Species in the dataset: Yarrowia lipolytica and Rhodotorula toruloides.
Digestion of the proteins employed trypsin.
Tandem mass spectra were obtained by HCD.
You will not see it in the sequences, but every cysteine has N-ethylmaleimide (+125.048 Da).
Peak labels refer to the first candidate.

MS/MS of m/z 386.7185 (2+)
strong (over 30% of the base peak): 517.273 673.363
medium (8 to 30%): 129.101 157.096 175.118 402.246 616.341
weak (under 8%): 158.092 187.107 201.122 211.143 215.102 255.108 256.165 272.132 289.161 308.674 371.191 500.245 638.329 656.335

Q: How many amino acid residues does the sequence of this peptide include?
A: It has 7 residues.

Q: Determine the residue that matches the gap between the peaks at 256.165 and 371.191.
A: Between the peaks lies a gap of 115.026, matching aspartate (D), for which the residue mass is 115.027.

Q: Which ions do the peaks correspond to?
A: 175.118 y1; 289.161 y2; 402.246 y3; 517.273 y4; 616.341 y5; 308.674 y5^2; 673.363 y6; 157.096 b2; 256.165 b3; 371.191 b4; 158.092 y1-NH3; 272.132 y2-NH3; 500.245 y4-NH3; 656.335 y6-NH3; 129.101 a2; 187.107 internal VD-CO; 215.102 internal VD

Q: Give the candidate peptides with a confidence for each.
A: VGVDINR
Confidence: secure, 99%

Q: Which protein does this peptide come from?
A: Transcription elongation factor Spt6 (Rt10032_c04g1763, A0A511KCR8, Rhodotorula toruloides), residues 967 to 973; the same sequence is also encoded elsewhere (other genes: 3).